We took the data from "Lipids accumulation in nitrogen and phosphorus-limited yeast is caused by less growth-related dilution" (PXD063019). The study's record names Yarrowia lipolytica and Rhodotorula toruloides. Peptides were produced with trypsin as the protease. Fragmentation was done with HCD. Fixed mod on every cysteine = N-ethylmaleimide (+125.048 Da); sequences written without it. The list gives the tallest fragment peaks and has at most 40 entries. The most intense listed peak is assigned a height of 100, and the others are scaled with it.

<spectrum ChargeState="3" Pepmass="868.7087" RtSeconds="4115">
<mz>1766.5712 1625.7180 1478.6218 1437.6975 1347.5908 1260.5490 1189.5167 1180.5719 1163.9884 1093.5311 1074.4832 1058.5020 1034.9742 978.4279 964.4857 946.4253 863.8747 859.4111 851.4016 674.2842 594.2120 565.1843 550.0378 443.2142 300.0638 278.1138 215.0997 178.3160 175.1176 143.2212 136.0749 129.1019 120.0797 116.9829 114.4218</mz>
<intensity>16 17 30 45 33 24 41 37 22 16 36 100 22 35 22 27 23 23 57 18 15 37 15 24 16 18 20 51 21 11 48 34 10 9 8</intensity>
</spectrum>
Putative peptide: YNEELTQTFMSAN[+0.9840]QCTGFHTR
Est. probability: 95%
PTMs: deamidation on N13
Error: -0.5 ppm
Share of listed intensity explained: 43%
Order taken from the database: Y1-N2, T6-Q7, C15-T20
Interpreted peaks:
* 120.08 = imm(F)
* 136.07 = imm(Y)
* 175.12 = y1
* 278.11 = b2
* 674.28 = y11^2+
* 863.87 = y14^2+
* 946.43 = y7
* 978.43 = y16^2+
* 1034.97 = y17^2+
* 1074.48 = y8
* 1163.99 = y19^2+
* 1189.52 = y9
* 1260.55 = y10
* 1347.59 = y11
* 1478.62 = y12
* 1625.72 = y13